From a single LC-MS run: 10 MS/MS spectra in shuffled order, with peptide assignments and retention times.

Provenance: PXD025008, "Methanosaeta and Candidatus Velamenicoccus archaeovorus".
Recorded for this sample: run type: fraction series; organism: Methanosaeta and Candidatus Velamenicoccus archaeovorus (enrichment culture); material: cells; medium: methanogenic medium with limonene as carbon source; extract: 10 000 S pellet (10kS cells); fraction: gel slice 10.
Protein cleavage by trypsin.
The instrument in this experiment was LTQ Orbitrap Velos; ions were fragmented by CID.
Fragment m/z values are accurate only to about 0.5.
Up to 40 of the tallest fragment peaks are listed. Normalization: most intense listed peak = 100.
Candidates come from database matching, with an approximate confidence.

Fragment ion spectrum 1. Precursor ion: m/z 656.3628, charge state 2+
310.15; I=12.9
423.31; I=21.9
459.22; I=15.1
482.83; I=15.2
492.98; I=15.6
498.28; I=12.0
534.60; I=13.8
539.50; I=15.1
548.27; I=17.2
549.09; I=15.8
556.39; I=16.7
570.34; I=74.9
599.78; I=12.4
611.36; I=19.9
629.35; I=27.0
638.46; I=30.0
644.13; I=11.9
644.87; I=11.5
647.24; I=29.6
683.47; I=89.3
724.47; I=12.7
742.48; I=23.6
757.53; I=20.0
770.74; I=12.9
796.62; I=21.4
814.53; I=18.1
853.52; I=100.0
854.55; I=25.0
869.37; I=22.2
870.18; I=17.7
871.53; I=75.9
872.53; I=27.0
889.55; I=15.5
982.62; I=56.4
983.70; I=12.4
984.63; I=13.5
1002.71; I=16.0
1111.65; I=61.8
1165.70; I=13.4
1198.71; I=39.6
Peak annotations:
310.15  y2 +YK
423.31  y3 +L
570.34  y4 +F
683.47  y5 +L
796.62  y6 +I
853.52  y7 +G
982.62  y8 +E
1111.65  y9 +E
556.39  y9++
1198.71  y10 +S
599.78  y10++
459.22  b4
629.35  b6 +GI
742.48  b7 +L
889.55  b8 +F
1002.71  b9 +L
1165.70  b10 +Y
498.28  b5-H2O
611.36  b6-H2O
724.47  b7-H2O
871.53  b8-H2O
984.63  b9-H2O
647.24  precursor-H2O++
854.55  y7 13C
872.53  b8-H2O 13C
983.70  y8 13C
Best match: ISEEGILFLYK
P(correct): 99%
tR = 63.5 min

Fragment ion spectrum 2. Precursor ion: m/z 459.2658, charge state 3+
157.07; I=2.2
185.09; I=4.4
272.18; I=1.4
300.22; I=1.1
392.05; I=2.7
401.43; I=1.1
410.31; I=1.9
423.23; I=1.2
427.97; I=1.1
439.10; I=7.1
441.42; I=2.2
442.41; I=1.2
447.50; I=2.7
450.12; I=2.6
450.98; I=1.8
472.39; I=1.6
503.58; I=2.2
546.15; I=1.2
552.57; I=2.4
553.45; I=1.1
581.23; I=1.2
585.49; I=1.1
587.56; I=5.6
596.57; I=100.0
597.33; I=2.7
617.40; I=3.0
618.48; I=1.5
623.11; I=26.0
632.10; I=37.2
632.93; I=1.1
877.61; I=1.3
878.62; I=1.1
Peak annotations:
552.57  y4
503.58  y8++
632.10  y11++ +ASV
185.09  b2 +IA
587.56  y10-H2O++
623.11  y11-H2O++
157.07  a2
596.57  y10++ or b6
553.45  y4 13C
Best match: IASVKPVEEYLK
P(correct): 99%
tR = 39.3 min

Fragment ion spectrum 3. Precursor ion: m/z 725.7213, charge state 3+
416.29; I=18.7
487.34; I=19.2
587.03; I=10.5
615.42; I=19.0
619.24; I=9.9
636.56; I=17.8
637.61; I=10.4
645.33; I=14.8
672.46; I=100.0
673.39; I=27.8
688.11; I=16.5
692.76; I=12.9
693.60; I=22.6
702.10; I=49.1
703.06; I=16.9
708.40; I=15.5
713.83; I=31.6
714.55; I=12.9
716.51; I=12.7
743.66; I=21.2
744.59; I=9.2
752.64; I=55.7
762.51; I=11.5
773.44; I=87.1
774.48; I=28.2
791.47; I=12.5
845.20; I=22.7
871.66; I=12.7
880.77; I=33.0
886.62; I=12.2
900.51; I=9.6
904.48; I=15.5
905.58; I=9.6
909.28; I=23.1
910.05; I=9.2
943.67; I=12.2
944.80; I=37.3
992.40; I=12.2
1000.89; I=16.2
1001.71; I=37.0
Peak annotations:
416.29  y4
487.34  y5 +A
615.42  y6 +Q
672.46  y7 +G
773.44  y8 +T
886.62  y9 +L
943.67  y10 +G
587.03  y13++ +DGG
791.47  b7
904.48  b8 +I
645.33  b13++
702.10  b14++ +L
752.64  b15++ +T
845.20  b17++ +GQ
880.77  b18++ +A
909.28  b19++ +G
944.80  b20++ +A
871.66  b18-H2O++
636.56  y14++ or b13-H2O++
673.39  y7 13C
774.48  y8 13C
905.58  b8 13C
Best match: NKYNVTAIVDGGGLTGQAGALR
P(correct): 99%
tR = 50.0 min

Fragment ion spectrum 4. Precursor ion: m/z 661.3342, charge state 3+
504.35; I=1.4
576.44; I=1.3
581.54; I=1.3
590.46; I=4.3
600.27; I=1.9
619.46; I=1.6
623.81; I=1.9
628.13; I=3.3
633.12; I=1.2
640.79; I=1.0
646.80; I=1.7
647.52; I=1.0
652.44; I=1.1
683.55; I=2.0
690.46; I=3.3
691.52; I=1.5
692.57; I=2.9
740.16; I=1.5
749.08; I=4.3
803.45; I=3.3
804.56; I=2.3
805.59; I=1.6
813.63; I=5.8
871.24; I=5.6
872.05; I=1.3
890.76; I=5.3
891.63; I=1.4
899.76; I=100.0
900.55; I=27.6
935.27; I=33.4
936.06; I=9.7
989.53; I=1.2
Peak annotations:
690.46  y6
803.45  y7 +L
628.13  y11++
692.57  y12++ +E
749.08  y13++ +L
813.63  y14++ +E
871.24  y15++ +D
899.76  y16++ +G
935.27  y17++ +A
590.46  b11++
691.52  y6 13C
Best match: IAGDELEHQGELADMIIK
P(correct): 99%
tR = 58.4 min

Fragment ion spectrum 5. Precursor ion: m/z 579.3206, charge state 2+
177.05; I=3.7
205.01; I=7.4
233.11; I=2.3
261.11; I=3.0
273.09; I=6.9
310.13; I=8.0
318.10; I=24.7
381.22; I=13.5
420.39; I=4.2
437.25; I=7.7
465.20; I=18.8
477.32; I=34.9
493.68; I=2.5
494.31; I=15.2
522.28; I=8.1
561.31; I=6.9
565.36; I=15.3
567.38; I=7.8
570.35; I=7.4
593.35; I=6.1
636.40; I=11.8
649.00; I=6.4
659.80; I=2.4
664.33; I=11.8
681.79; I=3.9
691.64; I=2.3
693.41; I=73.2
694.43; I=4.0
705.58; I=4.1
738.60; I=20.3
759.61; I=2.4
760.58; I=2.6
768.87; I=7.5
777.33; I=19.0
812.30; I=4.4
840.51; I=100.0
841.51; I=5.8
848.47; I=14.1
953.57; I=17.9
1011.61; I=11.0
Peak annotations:
310.13  y2 +YK
381.22  y3 +A
494.31  y4 +L
565.36  y5 +A
636.40  y6 +A
693.41  y7 +G
840.51  y8 +F
953.57  y9 +I
205.01  b2 +GF
318.10  b3 +I
465.20  b4 +F
522.28  b5 +G
593.35  b6 +A
664.33  b7 +A
777.33  b8 +L
848.47  b9 +A
1011.61  b10 +Y
177.05  a2
437.25  a4
477.32  y9++ or y4-NH3
570.35  precursor-H2O++
694.43  y7 13C
841.51  y8 13C
Best match: GFIFGAALAYK
P(correct): 99%
tR = 61.6 min

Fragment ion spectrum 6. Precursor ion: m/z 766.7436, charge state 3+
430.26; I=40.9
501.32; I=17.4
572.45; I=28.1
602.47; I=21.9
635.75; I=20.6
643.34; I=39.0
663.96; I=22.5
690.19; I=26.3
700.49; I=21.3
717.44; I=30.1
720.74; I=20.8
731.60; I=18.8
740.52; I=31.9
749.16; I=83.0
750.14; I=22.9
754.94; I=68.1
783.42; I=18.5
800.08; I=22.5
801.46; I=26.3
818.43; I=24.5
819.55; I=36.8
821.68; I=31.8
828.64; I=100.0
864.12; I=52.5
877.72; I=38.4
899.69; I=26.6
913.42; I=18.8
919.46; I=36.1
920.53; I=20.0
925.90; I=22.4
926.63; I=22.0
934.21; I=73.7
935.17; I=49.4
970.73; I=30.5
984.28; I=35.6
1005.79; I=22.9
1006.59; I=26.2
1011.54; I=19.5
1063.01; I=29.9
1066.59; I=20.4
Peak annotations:
430.26  y4
501.32  y5 +A
602.47  y6 +T
717.44  y7 +D
818.43  y8 +T
919.46  y9 +T
1066.59  y10 +F
663.96  y12++ +PY
720.74  y13++ +N
749.16  y14++ +G
800.08  y15++ +T
828.64  y16++ +G
864.12  y17++ +A
913.42  y18++ +V
572.45  b5
643.34  b6 +A
700.49  b7 +G
801.46  b8 +T
899.69  b17++
970.73  b19++ +AA
1063.01  b21++ +AL
783.42  b8-H2O
920.53  y9 13C
Best match: VIIFVAGTGNPYFTTDTAAALR
P(correct): 99%
tR = 69.8 min

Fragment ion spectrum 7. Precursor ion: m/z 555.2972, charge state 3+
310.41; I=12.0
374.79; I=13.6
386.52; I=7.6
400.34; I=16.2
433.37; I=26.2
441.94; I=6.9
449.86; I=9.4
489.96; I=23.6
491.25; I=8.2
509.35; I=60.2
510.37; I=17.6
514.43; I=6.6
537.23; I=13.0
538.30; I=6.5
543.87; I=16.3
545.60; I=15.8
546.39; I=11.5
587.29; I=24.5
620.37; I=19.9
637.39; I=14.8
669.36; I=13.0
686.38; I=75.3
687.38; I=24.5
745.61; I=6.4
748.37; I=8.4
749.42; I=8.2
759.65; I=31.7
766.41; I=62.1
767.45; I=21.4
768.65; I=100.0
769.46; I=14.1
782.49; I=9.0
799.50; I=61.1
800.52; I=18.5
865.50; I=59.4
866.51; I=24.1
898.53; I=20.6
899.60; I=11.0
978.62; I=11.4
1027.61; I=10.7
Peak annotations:
509.35  y4
637.39  y5 +Q
766.41  y6 +E
865.50  y7 +V
433.37  y7++
978.62  y8 +I
489.96  y8++
768.65  y14++
587.29  b6
686.38  b7 +V
799.50  b8 +I
400.34  b8++
898.53  b9 +V
449.86  b9++
1027.61  b10 +E
514.43  b10++
759.65  b14++
491.25  y4-H2O
620.37  y5-NH3
748.37  y6-H2O
669.36  b7-NH3
782.49  b8-NH3
510.37  y4 13C
687.38  b7 13C
767.45  y6 13C
800.52  b8 13C
866.51  y7 13C
899.60  b9 13C
Best match: KGSEGQVIVEQPQHK
P(correct): 99%
tR = 14.6 min

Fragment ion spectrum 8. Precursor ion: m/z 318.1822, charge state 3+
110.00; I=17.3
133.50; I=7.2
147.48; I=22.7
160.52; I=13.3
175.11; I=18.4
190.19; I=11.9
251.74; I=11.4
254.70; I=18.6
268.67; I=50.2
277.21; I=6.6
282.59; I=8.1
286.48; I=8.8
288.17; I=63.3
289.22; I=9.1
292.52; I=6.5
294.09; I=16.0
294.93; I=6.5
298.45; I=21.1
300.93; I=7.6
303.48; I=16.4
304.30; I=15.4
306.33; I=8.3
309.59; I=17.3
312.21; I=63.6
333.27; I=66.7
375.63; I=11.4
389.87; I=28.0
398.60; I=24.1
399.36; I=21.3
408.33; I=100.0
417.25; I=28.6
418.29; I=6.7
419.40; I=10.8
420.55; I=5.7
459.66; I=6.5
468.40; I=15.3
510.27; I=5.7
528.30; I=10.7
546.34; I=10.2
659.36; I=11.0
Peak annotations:
175.11  y1 +R
288.17  y2 +L
417.25  y3 +E
546.34  y4 +E
659.36  y5 +I
408.33  y6++ +R
294.09  b2 +HR
147.48  b2++
268.67  b4++ +IE
333.27  b5++ +E
389.87  b6++ +L
528.30  y4-H2O
277.21  b2-NH3
312.21  precursor-H2O+++
110.00  imm. H
418.29  y3 13C
Best match: HRIEELR
P(correct): 99%
tR = 13.8 min

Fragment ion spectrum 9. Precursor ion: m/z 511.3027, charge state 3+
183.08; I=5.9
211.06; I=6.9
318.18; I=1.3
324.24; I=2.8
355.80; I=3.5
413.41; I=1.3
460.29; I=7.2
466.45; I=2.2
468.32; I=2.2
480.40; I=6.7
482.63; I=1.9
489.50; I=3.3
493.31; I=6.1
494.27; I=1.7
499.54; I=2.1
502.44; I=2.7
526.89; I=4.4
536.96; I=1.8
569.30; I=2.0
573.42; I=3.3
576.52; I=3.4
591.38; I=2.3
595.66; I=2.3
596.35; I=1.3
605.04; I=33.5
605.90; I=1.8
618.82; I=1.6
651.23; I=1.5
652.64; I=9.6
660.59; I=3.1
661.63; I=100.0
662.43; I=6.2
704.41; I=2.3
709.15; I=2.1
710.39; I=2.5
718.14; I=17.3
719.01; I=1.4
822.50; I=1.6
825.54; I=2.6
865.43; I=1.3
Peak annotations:
460.29  y4
573.42  y5 +I
710.39  y6 +H
355.80  y6++
825.54  y7 +D
526.89  y9++ +NI
605.04  y11++ +GV
661.63  y12++ +L
718.14  y13++ +L
211.06  b2 +PL
324.24  b3 +L
822.50  b8
652.64  y12-H2O++
183.08  a2
Best match: PLLGVNIDHIATLR
P(correct): 99%
tR = 58.8 min

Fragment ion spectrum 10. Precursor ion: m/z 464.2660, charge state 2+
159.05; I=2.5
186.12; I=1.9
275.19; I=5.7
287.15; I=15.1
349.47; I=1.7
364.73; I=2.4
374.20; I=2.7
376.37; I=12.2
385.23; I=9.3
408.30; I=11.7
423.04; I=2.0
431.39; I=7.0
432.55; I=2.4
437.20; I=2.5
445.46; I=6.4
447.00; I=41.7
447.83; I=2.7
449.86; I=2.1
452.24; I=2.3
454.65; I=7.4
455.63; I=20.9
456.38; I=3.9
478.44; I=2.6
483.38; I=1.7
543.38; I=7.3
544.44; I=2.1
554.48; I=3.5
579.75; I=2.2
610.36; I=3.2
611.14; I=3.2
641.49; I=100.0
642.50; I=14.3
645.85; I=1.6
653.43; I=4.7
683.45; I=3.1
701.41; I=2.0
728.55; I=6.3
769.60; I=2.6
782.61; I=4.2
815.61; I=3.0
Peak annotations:
275.19  y3 +AGK
374.20  y4 +V
445.46  y5 +A
641.49  y7 +PV
769.60  y8 +Q
385.23  y8++
159.05  b2 +TG
287.15  b3 +Q
483.38  b5 +PV
554.48  b6 +A
653.43  b7 +V
186.12  y2-H2O
455.63  precursor-H2O++
642.50  y7 13C
Best match: TGQPVAVAGK
P(correct): 99%
tR = 13.4 min